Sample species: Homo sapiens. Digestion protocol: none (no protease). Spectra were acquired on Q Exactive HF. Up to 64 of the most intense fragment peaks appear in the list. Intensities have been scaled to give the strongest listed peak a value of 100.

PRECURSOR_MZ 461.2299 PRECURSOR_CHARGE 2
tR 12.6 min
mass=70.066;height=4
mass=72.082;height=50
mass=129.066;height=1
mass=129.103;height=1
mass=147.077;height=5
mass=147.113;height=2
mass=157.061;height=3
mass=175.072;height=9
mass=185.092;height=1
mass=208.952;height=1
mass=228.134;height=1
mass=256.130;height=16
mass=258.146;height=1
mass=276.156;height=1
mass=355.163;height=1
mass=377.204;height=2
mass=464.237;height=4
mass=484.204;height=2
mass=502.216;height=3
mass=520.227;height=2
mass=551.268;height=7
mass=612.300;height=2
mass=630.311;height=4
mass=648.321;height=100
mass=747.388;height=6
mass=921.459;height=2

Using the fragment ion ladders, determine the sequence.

The precursor, m/z 461.2299 with charge state 2+, has neutral mass 920.445 Da.

We read the y series from the C-terminus, starting from water plus a proton (19.018):
y1 147.113: +128.095 = K
y2 276.156: +129.043 = E
y3 377.204: +101.048 = T
y4 464.237: +87.033 = S
y5 551.268: +87.031 = S
y6 648.321: +97.053 = P
y7 747.388: +99.067 = V
Gap between the last y ion and the whole peptide (MH+): 174.06 = a gap that could be A + C, or S + S

Putting the steps together: [174.06]VPSSTEK. This is not a full sequence.

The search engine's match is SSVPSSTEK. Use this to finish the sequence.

The gap of 174.06 is SS, calculated 174.064.
Whole peptide: calculated 920.445 Da, measured 920.445.

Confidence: secure
Peak identities: y1 147.113, y2 276.156, y3 377.204, y4 464.237, y5 551.268, y6 648.321, y7 747.388, b2 175.072, y1-H2O 129.103, y2-H2O 258.146, y6-H2O 630.311, b2-H2O 157.061, b3-H2O 256.130, a2 147.077, prec 921.459, int(PS) 185.092, int(PSSTE) 502.216, immonium P 70.066, immonium V 72.082